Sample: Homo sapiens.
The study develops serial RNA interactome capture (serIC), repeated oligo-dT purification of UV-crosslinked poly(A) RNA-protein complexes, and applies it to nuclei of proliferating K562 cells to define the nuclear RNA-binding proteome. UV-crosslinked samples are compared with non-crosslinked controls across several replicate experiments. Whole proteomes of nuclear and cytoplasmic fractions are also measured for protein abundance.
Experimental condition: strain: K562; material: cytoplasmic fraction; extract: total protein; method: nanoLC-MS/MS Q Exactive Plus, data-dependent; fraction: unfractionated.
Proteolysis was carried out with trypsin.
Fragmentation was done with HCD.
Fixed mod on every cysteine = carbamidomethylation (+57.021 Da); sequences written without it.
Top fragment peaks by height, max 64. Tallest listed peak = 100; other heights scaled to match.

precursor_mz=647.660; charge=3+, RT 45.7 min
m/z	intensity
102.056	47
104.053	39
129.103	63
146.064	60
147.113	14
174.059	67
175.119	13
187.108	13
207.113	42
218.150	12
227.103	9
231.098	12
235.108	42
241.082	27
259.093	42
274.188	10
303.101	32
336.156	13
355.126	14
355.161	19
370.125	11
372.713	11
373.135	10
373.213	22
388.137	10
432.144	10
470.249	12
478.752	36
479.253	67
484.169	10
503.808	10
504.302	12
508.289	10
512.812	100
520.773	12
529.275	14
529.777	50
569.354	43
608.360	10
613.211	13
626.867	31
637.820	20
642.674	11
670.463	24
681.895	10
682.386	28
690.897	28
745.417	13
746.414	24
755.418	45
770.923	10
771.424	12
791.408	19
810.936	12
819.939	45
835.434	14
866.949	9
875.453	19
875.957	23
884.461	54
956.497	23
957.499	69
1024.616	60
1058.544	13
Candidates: {"[Acetyl]-MEEEQDLPEQPVKKAK": "99%"}
Modifications: acetylation on the N-terminus
Matched intensity: 63%
Bonds covered: 10 of 15
Measured neutral mass: 1939.958 Da
Marked peaks: 102.056 imm(E), 104.053 imm(M), 129.103 y1-18, 146.064 a1, 147.113 y1, 174.059 b1, 218.150 y2, 227.103 int(PE), 231.098 int(EE-28), 241.082 int(EE-18), 259.093 int(EE), 303.101 b2, 355.126 int(EQD-18), 355.161 int(PEQ), 370.125 int(EEE-18), 373.135 int(EQD), 388.137 int(EEE), 432.144 b3, 503.808 y9-18(2+), 504.302 y9-17(2+), 512.812 y9(2+), 569.354 y10(2+), 626.867 y11(2+), 670.463 y6, 681.895 y12-18(2+), 682.386 y12-17(2+), 690.897 y12(2+), 746.414 y13-18(2+), 755.418 y13(2+), 810.936 y14-18(2+), 819.939 y14(2+), 875.453 y15-18(2+), 875.957 y15-18(2+) M+1, 884.461 y15(2+), 1024.616 y9